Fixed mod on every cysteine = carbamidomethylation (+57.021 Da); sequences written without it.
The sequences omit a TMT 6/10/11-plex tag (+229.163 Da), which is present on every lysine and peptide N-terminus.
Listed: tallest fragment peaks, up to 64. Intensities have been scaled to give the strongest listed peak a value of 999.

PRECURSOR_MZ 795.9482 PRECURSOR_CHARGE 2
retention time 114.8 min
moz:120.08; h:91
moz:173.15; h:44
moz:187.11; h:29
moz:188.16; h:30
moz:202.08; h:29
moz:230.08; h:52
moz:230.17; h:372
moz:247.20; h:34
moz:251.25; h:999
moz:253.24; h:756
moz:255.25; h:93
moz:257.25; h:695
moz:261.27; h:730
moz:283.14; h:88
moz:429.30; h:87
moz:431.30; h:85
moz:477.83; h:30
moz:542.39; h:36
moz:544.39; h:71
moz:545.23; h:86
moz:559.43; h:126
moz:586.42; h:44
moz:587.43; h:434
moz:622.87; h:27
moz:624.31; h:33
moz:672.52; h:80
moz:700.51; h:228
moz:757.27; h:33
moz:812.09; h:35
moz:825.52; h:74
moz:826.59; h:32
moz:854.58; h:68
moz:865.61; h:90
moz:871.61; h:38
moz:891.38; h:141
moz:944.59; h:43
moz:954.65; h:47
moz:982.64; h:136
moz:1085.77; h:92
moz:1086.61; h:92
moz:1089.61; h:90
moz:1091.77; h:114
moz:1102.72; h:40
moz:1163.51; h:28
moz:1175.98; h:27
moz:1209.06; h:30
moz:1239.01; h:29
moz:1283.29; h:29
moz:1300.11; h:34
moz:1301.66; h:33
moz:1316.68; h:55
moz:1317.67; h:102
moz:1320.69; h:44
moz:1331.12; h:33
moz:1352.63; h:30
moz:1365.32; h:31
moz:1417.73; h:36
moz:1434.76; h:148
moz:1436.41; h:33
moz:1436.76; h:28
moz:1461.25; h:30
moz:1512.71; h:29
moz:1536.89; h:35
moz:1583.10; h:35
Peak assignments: 120.08 -> Imm-F; 230.17 -> intact tag; 559.43 -> a1+; 587.43 -> b1+; 622.87 -> b7++; 672.52 -> a2+; 700.51 -> b2+; 826.59 -> a4+; 854.58 -> b4+; 891.38 -> y8+; 954.65 -> a5+; 982.64 -> b5+
Assignment: KLPGQFDNDV
Match confidence: almost certain, 98%
Elemental formula: C66[13C]8H117N15[15N]2O21
Theoretical neutral mass: 1589.8819 Da
Precursor mass error: -0.0 ppm
Explained intensity: 24%
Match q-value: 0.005
Order not shown by the fragments: P3-G4, F6-D7, N8-V10

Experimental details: Organism of origin: Mytilus galloprovincialis. Sample details: run type: fraction series; material: gills; mixed conditions: control, solvent control (acetone) and TDCPP 10 µg/L at 7 and 28 days; extract: high pH reversed-phase peptide fraction; fraction: fraction 4. The proteins had been digested by trypsin. These spectra were measured on LTQ Orbitrap Elite.